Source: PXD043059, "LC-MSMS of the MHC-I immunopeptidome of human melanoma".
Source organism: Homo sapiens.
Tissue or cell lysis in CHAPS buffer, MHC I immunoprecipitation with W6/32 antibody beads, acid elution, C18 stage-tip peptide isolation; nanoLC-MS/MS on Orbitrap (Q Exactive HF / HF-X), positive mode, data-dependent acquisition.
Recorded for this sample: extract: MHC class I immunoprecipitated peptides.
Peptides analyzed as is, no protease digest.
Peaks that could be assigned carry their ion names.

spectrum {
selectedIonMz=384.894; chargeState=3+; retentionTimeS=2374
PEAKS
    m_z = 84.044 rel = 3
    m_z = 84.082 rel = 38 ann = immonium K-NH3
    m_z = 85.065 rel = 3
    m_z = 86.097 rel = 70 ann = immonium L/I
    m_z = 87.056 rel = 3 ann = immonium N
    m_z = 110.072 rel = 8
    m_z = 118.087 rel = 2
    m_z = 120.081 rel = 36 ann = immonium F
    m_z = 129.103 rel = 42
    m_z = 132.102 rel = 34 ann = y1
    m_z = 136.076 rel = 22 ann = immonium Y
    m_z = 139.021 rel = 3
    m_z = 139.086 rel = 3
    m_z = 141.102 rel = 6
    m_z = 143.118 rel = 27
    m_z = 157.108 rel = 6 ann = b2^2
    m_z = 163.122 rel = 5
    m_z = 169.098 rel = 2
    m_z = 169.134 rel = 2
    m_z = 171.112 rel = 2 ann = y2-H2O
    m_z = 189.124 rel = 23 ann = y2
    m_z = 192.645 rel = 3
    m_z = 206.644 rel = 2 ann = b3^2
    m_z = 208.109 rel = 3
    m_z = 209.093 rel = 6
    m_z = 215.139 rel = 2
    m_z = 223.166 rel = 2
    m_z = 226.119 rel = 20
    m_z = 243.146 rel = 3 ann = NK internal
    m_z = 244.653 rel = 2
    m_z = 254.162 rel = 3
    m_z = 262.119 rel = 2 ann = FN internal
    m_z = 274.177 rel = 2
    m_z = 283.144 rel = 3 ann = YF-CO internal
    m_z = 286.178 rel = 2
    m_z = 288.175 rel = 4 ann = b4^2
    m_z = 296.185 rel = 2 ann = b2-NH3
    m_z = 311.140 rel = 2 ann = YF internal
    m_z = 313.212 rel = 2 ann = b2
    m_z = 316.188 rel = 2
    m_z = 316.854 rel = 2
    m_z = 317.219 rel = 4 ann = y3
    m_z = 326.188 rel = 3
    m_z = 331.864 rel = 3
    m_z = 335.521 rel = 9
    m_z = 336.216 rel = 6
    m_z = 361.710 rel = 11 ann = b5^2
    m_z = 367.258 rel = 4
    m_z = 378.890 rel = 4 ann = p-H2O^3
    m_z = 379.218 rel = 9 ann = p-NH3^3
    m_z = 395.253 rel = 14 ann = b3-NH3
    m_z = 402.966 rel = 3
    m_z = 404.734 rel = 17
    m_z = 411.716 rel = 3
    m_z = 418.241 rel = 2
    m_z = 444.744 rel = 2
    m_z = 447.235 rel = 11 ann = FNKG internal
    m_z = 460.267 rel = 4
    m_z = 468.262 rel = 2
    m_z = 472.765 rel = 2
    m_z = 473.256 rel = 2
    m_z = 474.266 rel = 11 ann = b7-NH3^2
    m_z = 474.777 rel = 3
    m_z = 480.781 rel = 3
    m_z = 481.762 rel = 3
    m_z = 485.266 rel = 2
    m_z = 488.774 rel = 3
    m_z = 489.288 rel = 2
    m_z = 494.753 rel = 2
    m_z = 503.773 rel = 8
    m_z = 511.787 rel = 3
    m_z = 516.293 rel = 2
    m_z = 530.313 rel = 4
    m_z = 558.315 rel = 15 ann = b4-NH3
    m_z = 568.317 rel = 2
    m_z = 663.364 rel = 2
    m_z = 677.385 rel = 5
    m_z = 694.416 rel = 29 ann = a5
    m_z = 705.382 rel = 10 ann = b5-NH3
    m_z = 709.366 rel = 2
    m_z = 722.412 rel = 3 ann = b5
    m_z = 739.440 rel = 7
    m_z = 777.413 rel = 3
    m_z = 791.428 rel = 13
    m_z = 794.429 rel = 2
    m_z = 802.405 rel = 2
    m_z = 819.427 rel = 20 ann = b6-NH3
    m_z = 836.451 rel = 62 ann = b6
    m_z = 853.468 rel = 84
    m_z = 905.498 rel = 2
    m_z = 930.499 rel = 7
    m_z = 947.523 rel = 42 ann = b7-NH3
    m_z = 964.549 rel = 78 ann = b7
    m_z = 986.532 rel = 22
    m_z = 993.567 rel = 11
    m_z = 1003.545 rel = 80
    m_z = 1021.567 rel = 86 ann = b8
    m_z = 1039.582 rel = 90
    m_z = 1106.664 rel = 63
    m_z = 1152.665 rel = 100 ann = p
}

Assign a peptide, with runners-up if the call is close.
RRVYFNKGL (confidence 99%)

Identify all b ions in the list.
b2, b3, b4, b5, b6, b7 and b8.

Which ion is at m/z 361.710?
Assignment for m/z 361.710: b5^2, i.e. the first 5 residues (RRVYF), charge 2+.

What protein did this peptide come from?
Sideroflexin-1 (SFXN1, Q9H9B4), residues 314 to 322.